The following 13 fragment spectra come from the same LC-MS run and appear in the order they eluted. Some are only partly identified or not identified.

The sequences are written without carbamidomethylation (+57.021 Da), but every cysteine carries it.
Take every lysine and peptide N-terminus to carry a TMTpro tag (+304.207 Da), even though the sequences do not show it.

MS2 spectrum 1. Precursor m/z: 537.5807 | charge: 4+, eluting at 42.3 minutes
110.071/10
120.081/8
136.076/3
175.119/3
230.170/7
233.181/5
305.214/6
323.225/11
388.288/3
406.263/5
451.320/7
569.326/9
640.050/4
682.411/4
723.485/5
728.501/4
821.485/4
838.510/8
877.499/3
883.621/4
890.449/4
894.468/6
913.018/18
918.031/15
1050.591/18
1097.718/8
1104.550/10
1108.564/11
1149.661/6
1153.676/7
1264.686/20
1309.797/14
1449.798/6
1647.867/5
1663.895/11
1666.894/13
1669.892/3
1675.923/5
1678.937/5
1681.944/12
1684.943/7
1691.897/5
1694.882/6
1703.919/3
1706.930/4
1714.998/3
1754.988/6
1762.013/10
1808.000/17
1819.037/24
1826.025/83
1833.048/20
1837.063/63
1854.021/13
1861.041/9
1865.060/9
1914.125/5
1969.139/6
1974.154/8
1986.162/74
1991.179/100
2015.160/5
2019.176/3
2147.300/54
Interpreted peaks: 136.076 [Imm-Y]; 305.214 [intact tag]; 406.263 [b1]; 451.320 [y1]; 569.326 [b2]; 682.411 [b3]; 821.485 [b4-NH3]; 838.510 [b4]; 883.621 [y2]; 1050.591 [b6]; 1097.718 [y4]; 1149.661 [b7]; 1264.686 [b8]; 1309.797 [y6]; 2147.300 [p]
Potential peptides: {"TYLRPDVDKK": "90%"}
Molecular formula: C79[13C]21H166N18[15N]6O26; Error: +0.2 ppm; Neutral mass: 2146.294 Da

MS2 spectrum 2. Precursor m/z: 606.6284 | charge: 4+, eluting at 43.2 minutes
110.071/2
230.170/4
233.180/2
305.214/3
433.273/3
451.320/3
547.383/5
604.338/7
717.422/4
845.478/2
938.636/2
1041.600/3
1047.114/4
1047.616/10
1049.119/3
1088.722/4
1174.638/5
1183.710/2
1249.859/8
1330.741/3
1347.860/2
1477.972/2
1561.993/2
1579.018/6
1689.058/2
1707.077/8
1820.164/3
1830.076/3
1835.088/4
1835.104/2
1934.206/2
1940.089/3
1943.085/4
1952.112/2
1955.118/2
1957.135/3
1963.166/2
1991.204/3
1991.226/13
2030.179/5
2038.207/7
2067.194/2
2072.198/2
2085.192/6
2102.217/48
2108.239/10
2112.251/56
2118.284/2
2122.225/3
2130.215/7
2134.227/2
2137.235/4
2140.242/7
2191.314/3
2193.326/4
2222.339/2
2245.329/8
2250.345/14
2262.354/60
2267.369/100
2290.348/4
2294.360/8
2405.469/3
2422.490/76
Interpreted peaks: 305.214 [intact tag]; 433.273 [b1]; 451.320 [y1]; 547.383 [y4++]; 604.338 [b3]; 717.422 [b4]; 845.478 [b5]; 1041.600 [b7-H2O]; 1174.638 [b8]; 1249.859 [y5]; 1330.741 [b9]; 1347.860 [y6-NH3]; 1477.972 [y7]; 1561.993 [y8-NH3]; 1579.018 [y8]; 1689.058 [y9-H2O]; 1707.077 [y9]; 1820.164 [y10]; 1934.206 [y11]; 1991.226 [y12]
Potential peptides: {"QGNIQTLDRPIKK": "90%"}
Molecular formula: C89[13C]21H190N24[15N]6O29; Error: +0.1 ppm; Neutral mass: 2422.484 Da

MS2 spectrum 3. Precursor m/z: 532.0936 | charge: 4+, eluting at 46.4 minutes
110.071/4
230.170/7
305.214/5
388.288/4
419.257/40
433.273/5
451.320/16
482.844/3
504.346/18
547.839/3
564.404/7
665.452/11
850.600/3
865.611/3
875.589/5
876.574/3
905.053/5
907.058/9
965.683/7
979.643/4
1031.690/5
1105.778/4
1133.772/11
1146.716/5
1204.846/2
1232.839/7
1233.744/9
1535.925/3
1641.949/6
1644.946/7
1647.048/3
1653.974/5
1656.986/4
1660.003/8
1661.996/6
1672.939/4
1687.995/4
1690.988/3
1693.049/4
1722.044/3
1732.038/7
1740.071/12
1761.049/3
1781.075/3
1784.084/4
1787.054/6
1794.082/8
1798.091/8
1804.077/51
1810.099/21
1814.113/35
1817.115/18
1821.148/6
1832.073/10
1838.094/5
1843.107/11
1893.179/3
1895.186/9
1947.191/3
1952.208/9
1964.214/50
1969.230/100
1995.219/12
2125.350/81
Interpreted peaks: 305.214 [intact tag]; 451.320 [y1]; 547.839 [b4++]; 564.404 [y2]; 665.452 [y3]; 850.600 [b2]; 875.589 [y5]; 979.643 [b3]; 1031.690 [y6]; 1146.716 [y7]; 1233.744 [b5-NH3]; 2125.350 [p]
Potential peptides: {"IKEDRPITIK": "90%"}
Molecular formula: C78[13C]21H172N18[15N]6O25; Error: +0.0 ppm; Neutral mass: 2124.345 Da

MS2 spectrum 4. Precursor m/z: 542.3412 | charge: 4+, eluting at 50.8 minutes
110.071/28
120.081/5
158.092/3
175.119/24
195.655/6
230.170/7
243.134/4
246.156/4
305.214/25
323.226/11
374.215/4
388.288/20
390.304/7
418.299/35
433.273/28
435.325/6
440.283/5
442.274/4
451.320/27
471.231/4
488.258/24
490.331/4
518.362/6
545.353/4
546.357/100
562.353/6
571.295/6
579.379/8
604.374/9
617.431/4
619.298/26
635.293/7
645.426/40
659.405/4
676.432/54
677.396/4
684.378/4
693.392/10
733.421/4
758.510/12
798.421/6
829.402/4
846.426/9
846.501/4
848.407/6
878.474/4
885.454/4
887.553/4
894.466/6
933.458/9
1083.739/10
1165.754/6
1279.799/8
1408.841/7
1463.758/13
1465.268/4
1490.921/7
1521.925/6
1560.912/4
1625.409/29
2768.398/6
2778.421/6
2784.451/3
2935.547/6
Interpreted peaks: 243.134 [internal LE]; 305.214 [intact tag]; 433.273 [b1]; 451.320 [y1]; 490.331 [internal GK]; 518.362 [a2]; 546.357 [b2]; 562.353 [y2-NH3]; 579.379 [y2]; 604.374 [internal NGK]; 617.431 [a3]; 645.426 [b3]; 659.405 [y3-NH3]; 676.432 [y3]; 733.421 [internal ENGK]; 758.510 [b4]; 887.553 [b5]; 1165.754 [y5]; 1279.799 [y6]; 1408.841 [y7]; 1490.921 [b8]; 1521.925 [y8]
Potential peptides: {"QLVLENGKPQK": "99%"}
Molecular formula: C79[13C]21H171N19[15N]6O26; Error: +0.1 ppm; Neutral mass: 2165.336 Da
Probably mixed in: IQM[+15.9949]SNLMNQAR (3+), giving 175.119 [y1]; 246.156 [y2]; 374.215 [y3]; 488.258 [y4]; 619.298 [y5]; 693.392 [b3]; 846.426 [y7]; 894.466 [b5]; 933.458 [y8]

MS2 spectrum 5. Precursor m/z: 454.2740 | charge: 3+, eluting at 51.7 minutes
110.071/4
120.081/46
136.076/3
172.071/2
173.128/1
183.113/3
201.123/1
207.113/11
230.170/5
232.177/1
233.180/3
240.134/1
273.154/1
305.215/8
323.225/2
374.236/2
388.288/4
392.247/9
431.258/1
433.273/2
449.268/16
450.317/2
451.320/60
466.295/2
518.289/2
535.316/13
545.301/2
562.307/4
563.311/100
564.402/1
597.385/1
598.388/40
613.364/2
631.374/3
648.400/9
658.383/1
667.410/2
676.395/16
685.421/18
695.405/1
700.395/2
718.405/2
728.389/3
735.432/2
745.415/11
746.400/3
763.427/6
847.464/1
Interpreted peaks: 120.081 [Imm-F]; 172.071 [internal GN]; 173.128 [internal LS-CO]; 183.113 [internal LS-H2O]; 201.123 [internal LS]; 305.215 [intact tag]; 392.247 [b1]; 431.258 [b2-H2O]; 449.268 [b2]; 451.320 [y1]; 535.316 [a3]; 545.301 [b3-H2O]; 563.311 [b3]; 598.388 [y2]; 648.400 [a4]; 658.383 [b4-H2O]; 667.410 [y3-H2O]; 676.395 [b4]; 685.421 [y3]; 735.432 [a5]; 745.415 [b5-H2O]; 746.400 [b5-NH3]; 763.427 [b5]
Potential peptides: {"SGNLSFK": "99%"}
Molecular formula: C49[13C]14H103N11[15N]4O17; Error: -0.4 ppm; Neutral mass: 1359.800 Da

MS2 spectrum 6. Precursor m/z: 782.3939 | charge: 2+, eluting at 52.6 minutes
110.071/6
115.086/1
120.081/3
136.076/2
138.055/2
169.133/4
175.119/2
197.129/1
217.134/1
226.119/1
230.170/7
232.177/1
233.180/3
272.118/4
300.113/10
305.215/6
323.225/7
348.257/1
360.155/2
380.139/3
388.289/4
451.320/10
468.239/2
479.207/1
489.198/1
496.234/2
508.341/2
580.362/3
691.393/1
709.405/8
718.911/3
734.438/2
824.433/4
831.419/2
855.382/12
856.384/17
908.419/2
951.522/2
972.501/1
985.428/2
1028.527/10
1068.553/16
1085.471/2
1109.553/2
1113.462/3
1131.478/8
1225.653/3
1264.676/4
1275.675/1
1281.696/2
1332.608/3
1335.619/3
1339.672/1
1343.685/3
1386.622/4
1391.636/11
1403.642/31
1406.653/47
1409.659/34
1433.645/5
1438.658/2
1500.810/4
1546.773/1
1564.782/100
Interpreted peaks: 305.215 [intact tag]; 451.320 [y1]; 580.362 [y2]; 691.393 [y3-H2O]; 709.405 [y3]; 824.433 [y4]; 855.382 [b5]; 1085.471 [a7]; 1113.462 [b7]
Potential peptides: {"M[+15.9949]NSSDEEK": "90%"}
Molecular formula: C51[13C]14H108N12[15N]4O25S; Error: -0.7 ppm; Neutral mass: 1562.773 Da

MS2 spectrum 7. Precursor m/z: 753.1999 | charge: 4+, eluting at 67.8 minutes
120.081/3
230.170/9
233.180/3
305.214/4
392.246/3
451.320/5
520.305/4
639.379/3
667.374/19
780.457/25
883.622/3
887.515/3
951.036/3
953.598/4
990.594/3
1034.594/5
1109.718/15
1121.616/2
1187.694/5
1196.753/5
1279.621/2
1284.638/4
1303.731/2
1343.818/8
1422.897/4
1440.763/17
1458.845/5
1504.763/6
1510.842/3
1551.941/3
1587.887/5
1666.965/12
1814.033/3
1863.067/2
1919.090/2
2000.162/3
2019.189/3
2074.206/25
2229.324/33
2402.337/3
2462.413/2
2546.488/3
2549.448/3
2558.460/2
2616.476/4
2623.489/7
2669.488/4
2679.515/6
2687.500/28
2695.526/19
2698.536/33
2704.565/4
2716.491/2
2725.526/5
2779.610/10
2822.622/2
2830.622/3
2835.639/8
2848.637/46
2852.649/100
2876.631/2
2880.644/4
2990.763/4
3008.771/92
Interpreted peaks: 120.081 [Imm-F]; 305.214 [intact tag]; 392.246 [b1]; 451.320 [y1]; 520.305 [b3]; 639.379 [a4]; 667.374 [b4]; 780.457 [b5]; 883.622 [y2]; 951.036 [b12++]; 990.594 [b7]; 1109.718 [y4]; 1196.753 [y5]; 1343.818 [y6]; 1422.897 [b8]; 1458.845 [y7]; 1551.941 [b9]; 1587.887 [y8]; 1666.965 [b10]; 1814.033 [b11]
Potential peptides: {"SAGFIPIKEDFSPEKK": "99%"}
Molecular formula: C115[13C]28H229N23[15N]8O37; Error: +0.4 ppm; Neutral mass: 3008.770 Da

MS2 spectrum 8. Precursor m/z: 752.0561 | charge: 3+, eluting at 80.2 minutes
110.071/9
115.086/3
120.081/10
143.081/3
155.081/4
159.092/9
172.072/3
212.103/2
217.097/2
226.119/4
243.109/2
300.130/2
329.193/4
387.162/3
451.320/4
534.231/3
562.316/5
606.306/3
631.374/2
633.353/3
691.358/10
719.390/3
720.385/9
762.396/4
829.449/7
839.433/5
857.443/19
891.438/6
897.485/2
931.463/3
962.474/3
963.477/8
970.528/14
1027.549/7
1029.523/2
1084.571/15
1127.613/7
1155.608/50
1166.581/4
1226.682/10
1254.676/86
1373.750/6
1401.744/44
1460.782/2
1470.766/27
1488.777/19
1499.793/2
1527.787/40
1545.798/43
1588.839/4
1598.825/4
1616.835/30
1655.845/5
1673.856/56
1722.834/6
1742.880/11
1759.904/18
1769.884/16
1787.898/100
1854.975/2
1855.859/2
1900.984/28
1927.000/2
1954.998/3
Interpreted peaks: 329.193 [y3]; 606.306 [b3]; 719.390 [b4]; 829.449 [b5-H2O]; 839.433 [y8-NH3]
Potential peptides: {"EGDIQSTVTYDLALDPGR": "60%"}
Neutral mass: 2253.146 Da
Probably mixed in: DAAEAEAWMGEQELHMMGQEK (4+), giving 451.320 [y1]; 562.316 [b3]; 691.358 [b4]; 762.396 [b5]; 891.438 [b6]; 962.474 [b7]

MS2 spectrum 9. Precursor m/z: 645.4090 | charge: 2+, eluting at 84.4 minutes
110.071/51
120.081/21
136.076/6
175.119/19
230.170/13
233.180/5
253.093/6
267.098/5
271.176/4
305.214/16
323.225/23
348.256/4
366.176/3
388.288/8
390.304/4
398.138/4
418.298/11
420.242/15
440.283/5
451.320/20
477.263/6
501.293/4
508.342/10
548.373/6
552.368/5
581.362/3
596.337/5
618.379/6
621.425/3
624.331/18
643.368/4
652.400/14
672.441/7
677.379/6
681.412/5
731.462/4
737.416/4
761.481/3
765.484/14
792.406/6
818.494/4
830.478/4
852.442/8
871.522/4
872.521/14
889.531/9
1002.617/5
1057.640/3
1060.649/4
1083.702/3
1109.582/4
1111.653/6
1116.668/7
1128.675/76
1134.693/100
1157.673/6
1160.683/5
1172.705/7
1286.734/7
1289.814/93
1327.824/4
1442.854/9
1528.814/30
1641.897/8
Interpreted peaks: 175.119 [y1]; 271.176 [y2-NH3]; 305.214 [intact tag]; 390.304 [a1]; 418.298 [b1]; 618.379 [b3]; 672.441 [y6]; 731.462 [b4]; 818.494 [b5]; 871.522 [b6-H2O]; 872.521 [y8]; 889.531 [b6]; 1002.617 [b7]; 1289.814 [p]
Potential peptides: {"IAELSAIIR": "90%"}
Molecular formula: C52[13C]7H105N13[15N]2O16; Error: -0.4 ppm; Neutral mass: 1288.803 Da

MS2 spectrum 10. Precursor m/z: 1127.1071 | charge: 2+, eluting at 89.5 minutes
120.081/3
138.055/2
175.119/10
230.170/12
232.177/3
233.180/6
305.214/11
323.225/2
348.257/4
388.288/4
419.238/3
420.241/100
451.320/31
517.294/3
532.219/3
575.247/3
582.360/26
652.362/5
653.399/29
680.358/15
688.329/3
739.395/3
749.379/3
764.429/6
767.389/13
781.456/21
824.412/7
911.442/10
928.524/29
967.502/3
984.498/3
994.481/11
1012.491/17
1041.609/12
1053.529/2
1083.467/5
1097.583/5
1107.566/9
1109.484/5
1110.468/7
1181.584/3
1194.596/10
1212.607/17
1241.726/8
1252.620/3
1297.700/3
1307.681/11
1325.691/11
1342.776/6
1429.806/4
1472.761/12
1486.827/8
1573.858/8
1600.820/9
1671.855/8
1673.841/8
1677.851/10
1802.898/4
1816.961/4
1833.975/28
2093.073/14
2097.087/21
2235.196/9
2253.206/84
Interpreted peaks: 120.081 [Imm-F]; 305.214 [intact tag]; 420.241 [b1]; 451.320 [y1]; 517.294 [b2]; 582.360 [y2]; 652.362 [a3]; 653.399 [y3]; 680.358 [b3]; 739.395 [a4]; 749.379 [b4-H2O]; 764.429 [y4-NH3]; 767.389 [b4]; 781.456 [y4]; 824.412 [b5]; 911.442 [b6]; 928.524 [y5]; 984.498 [a7]; 994.481 [b7-H2O]; 1012.491 [b7]; 1041.609 [y6]; 1107.566 [b8-H2O]; 1194.596 [b9-H2O]; 1212.607 [b9]; 1241.726 [y8]; 1297.700 [a10]; 1307.681 [b10-H2O]; 1325.691 [b10]; 1342.776 [y9]; 1429.806 [y10]; 1472.761 [b11]; 1486.827 [y11]; 1573.858 [y12]; 1600.820 [b12]; 1671.855 [b13]; 1802.898 [b14]; 1816.961 [y14-NH3]; 1833.975 [y14]; 2253.206 [p]
Potential peptides: {"DPYSGSTISLFQAMK": "99%"}
Molecular formula: C89[13C]14H163N19[15N]4O30S; Error: -0.5 ppm; Neutral mass: 2252.200 Da

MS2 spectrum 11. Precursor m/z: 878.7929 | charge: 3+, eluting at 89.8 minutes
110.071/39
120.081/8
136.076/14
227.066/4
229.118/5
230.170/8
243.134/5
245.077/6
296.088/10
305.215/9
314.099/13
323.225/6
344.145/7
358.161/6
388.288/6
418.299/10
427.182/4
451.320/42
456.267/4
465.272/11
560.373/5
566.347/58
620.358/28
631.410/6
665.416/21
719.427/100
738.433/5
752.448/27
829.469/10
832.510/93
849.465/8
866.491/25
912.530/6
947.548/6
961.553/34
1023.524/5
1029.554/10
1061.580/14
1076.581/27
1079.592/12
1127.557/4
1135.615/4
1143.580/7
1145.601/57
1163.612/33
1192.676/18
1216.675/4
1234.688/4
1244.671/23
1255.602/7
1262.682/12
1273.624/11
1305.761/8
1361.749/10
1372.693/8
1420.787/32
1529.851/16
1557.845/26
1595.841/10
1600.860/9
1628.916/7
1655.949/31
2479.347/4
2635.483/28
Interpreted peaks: 136.076 [Imm-Y]; 227.066 [internal ED-H2O]; 229.118 [internal VE]; 243.134 [internal IE]; 245.077 [internal ED]; 305.215 [intact tag]; 344.145 [internal VED]; 358.161 [internal IED]; 418.299 [b1]; 451.320 [y1]; 566.347 [y2]; 620.358 [b3]; 665.416 [y3]; 719.427 [b4]; 752.448 [y4]; 832.510 [b5]; 849.465 [y5-NH3]; 866.491 [y5]; 961.553 [b6]; 1029.554 [y6]; 1076.581 [b7]; 1127.557 [y7-NH3]; 1135.615 [a8]; 1145.601 [b8-H2O]; 1163.612 [b8]; 1234.688 [a9]; 1244.671 [b9-H2O]; 1255.602 [y8-H2O]; 1262.682 [b9]; 1273.624 [y8]; 1361.749 [b10]; 1372.693 [y9]
Potential peptides: {"ISDVIEDSVVEDYNSVDK": "99%"}
Molecular formula: C102[13C]14H186N22[15N]4O42; Error: -0.0 ppm; Neutral mass: 2633.357 Da

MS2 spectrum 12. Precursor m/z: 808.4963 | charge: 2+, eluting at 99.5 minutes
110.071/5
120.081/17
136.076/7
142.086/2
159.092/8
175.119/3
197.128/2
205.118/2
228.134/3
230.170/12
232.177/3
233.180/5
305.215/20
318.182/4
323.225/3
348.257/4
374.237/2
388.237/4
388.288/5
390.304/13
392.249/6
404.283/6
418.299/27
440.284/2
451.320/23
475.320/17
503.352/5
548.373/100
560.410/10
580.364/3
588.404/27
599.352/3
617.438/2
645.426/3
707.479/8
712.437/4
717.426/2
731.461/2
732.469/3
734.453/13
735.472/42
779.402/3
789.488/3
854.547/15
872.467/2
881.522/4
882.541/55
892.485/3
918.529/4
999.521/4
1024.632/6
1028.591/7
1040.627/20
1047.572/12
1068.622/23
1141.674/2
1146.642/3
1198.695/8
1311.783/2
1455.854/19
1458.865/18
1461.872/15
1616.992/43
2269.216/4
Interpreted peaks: 120.081 [Imm-F]; 159.092 [Imm-W]; 305.215 [intact tag]; 318.182 [internal GLF]; 390.304 [a1]; 418.299 [b1]; 451.320 [y1]; 475.320 [b2]; 548.373 [y2]; 560.410 [a3]; 588.404 [b3]; 707.479 [a4]; 717.426 [y3-NH3]; 734.453 [y3]; 735.472 [b4]; 854.547 [a5]; 881.522 [y4]; 882.541 [b5]; 1028.591 [y5]; 1040.627 [a6]; 1068.622 [b6]; 1141.674 [y6]; 1198.695 [y7]
Potential peptides: {"IGLFFWPK": "99%"}
Molecular formula: C70[13C]14H124N12[15N]4O15; Error: -0.2 ppm; Neutral mass: 1614.978 Da

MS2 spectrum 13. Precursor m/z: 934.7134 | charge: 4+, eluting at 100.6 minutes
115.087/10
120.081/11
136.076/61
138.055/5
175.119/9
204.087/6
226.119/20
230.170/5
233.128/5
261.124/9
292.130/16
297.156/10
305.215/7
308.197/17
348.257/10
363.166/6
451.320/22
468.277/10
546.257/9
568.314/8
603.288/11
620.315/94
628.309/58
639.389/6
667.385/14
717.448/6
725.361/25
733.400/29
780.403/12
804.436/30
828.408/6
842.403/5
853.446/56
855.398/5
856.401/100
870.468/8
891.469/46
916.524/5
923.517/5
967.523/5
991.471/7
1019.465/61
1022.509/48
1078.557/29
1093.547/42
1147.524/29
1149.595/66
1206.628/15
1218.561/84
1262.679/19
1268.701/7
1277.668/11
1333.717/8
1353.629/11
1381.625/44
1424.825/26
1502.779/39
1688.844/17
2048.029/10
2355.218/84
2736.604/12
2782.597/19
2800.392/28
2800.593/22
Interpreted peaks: 136.076 [Imm-Y]; 175.119 [y1]; 226.119 [internal PQ]; 233.128 [internal YP-CO]; 261.124 [internal YP]; 292.130 [internal YQ]; 297.156 [internal PQA]; 305.215 [intact tag]; 308.197 [internal PPL]; 363.166 [internal YQA]; 468.277 [b1]; 546.257 [internal PYVGE]; 568.314 [internal PPLPY]; 603.288 [y6-NH3]; 620.315 [y6]; 628.309 [b2]; 667.385 [internal PPLPYV]; 725.361 [b3]; 733.400 [y7]; 804.436 [y8]; 828.408 [a4]; 856.401 [b4]; 891.469 [y9]; 991.471 [a5]; 1019.465 [b5]; 1022.509 [y10]; 1093.547 [y11]; 1147.524 [b6]; 1206.628 [y12]; 1218.561 [b7]; 1277.668 [y13]; 1353.629 [a8]; 1381.625 [b8]; 1502.779 [y15]; 2355.218 [y23]
Potential peptides: {"YCPMYQAYPPLPYVGEPQALAMSAIPGAGYR": "99%"}
Molecular formula: C166[13C]7H256N38[15N]2O46S3; Error: -0.4 ppm; Neutral mass: 3734.824 Da

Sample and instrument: Source organism: Rattus norvegicus. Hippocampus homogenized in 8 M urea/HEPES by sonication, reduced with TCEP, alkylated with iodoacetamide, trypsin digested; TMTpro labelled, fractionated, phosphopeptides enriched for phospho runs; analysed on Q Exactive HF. Cleavage enzyme: trypsin. Acquisition was done on Q Exactive HF.